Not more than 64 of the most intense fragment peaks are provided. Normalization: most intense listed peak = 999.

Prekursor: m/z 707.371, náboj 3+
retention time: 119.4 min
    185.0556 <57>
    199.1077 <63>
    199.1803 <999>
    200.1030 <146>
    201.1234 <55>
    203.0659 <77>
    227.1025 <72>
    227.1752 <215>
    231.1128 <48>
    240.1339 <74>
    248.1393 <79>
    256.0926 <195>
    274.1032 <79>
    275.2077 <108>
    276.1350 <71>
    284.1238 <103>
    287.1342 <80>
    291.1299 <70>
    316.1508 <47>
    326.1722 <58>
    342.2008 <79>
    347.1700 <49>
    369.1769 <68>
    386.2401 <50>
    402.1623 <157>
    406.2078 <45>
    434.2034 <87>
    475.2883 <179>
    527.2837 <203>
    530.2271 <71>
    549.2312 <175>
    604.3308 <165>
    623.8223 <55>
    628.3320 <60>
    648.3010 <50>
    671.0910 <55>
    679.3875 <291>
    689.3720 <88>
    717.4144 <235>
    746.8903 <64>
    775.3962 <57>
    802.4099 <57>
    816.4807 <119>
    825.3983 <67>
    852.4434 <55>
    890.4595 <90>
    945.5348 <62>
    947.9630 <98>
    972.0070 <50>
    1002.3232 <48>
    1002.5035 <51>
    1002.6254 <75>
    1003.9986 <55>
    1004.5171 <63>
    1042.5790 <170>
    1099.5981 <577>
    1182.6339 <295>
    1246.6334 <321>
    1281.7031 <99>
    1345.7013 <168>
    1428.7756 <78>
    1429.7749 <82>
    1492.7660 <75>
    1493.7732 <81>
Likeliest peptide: IIDSAQFVM(+15.99)GPEVLEAEKK
Est. probability: 99%
Mods: oxidation on M9 | Formula: C94H154N22O31S | Calculated monoisotopic mass: 2119.0871 Da | Bond coverage: 14 of 18 | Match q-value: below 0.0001 | Precursor neutral mass: 2119.091 Da
Assigned peaks:
DS-H2O internal: 185.0556
PE-CO internal: 199.1077
a2: 199.1803
AQ internal: 200.1030
DS internal: 203.0659
PE internal: 227.1025
b2: 227.1752
QF-CO internal: 248.1393
DSA-H2O internal: 256.0926
DSA internal: 274.1032
y2: 275.2077
QF internal: 276.1350
GPE internal: 284.1238
SAQ internal: 287.1342
IDS internal: 316.1508
PEV internal: 326.1722
b3: 342.2008
AQF internal: 347.1700
y3-H2O: 386.2401
DSAQ internal: 402.1623
SAQF internal: 434.2034
y4: 475.2883
y5: 604.3308
y11++: 623.8223
b6: 628.3320
y6: 717.4144
y13++: 746.8903
b7: 775.3962
y14-NH3++: 802.4099
y7: 816.4807
y8: 945.5348
y18-CH4SO++: 972.0070
y18++: 1003.9986
y9: 1042.5790
y10: 1099.5981
y11-CH4SO: 1182.6339
y11: 1246.6334
y12-CH4SO: 1281.7031
y12: 1345.7013
y13-CH4SO: 1428.7756
y13-CH4SO iso1: 1429.7749
y13: 1492.7660
y13 iso1: 1493.7732

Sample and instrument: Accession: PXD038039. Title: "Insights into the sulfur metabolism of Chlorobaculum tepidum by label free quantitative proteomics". In terms of species, the sample is from Chlorobaculum tepidum TLS. Experimental condition: material: whole cell lysate; time: 40 hours post incubation. Cleaved with trypsin. The fragments were produced by HCD.